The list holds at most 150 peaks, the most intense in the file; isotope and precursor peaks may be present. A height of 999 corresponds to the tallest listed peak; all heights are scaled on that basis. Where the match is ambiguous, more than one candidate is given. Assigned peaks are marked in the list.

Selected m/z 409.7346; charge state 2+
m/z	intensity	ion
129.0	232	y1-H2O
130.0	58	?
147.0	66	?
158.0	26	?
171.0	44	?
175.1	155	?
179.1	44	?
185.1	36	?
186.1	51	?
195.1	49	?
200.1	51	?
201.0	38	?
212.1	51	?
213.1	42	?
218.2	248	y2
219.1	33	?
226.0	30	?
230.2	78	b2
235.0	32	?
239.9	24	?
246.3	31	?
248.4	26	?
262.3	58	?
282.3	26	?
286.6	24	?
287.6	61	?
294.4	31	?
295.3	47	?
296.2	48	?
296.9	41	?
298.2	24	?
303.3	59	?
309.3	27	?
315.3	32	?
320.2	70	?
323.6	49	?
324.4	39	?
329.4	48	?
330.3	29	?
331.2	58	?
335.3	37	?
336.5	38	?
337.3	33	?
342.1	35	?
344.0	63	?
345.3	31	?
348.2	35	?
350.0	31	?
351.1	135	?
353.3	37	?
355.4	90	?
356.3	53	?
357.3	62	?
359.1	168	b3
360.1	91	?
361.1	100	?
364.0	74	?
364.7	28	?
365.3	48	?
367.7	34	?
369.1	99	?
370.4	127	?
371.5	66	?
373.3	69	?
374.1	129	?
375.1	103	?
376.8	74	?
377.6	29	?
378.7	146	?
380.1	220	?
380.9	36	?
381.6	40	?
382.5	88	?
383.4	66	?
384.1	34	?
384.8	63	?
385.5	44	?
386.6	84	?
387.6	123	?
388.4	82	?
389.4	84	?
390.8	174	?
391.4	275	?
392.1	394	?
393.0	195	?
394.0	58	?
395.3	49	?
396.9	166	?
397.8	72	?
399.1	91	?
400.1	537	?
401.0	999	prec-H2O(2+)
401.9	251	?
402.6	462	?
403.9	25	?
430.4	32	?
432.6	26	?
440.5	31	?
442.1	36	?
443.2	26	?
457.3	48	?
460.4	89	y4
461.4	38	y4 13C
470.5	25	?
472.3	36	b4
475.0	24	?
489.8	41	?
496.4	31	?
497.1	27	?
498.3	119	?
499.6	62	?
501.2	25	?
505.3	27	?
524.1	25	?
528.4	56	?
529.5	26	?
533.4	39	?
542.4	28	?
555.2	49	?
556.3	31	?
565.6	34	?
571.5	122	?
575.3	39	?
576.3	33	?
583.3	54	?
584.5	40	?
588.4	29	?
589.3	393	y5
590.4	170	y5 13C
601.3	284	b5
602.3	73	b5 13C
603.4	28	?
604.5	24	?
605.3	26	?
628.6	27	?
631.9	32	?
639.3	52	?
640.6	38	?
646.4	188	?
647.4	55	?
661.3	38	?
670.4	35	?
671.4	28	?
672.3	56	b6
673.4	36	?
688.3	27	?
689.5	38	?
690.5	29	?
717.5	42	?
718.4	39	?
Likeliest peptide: TKEIEAK (prob. 98%)
PTMs: none
Monoisotopic mass: 817.4545 Da
Mass error: +0.1 ppm
Source protein: Heat shock 70 kDa protein 4 (Hspa4, Q61316)
Protein positions: 766-772
Observed mass: 817.455 Da
Residues the ladder does not order: T1-K2

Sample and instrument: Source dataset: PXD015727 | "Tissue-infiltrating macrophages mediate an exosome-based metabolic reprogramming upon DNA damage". The sample was obtained from Mus musculus. Conditions of this sample: run type: fraction series; material: bone marrow-derived macrophage conditioned medium; medium: serum-free medium; time: 24 hours culture; extract: SDS-PAGE gel slices, in-gel trypsin digest. Peptides were generated by digestion with trypsin. Spectrometer: LTQ Orbitrap. Fragment tolerance: 0.5 m/z.